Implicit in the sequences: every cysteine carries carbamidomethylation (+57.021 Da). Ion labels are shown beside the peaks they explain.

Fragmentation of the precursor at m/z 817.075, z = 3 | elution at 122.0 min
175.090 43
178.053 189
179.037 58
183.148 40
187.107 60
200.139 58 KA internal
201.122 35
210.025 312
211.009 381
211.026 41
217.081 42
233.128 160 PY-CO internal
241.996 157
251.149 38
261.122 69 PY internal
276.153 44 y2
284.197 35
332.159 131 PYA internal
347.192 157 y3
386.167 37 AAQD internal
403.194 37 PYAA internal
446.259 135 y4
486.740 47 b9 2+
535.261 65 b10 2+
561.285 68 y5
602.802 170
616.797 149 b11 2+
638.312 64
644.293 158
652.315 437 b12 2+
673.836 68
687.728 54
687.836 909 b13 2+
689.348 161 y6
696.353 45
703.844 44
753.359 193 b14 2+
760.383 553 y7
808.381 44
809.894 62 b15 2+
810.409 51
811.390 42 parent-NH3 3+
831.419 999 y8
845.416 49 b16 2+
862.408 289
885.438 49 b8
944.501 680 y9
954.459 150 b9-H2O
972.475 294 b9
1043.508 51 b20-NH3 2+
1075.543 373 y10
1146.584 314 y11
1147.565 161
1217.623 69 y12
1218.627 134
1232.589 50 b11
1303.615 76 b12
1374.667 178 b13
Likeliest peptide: VKADRDEASPYAAMLAAQDVAEK - near certain, 99%
Intensity explained: 72%
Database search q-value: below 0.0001
Protein: Small ribosomal subunit protein uS11A (RpS14a, C0HKA0)
Location: 62-84
Organism: Drosophila melanogaster
Stretches of unproven order: V1-A8, E22-K23

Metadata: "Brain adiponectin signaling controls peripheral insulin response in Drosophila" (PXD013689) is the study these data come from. In terms of species, the sample is from Drosophila melanogaster. Anti-Myc µMACS immunoprecipitation from whole larval lysate, SDS elution, trypsin digestion, nanoLC-MS/MS on EASY-nLC 1000 with Q Exactive Plus; Mascot/Proline identification, spectral-count quantification with an edgeR negative-binomial test. Recorded for this sample: material: whole larvae lysate; extract: anti-Myc immunoprecipitation. Digestion enzyme: trypsin.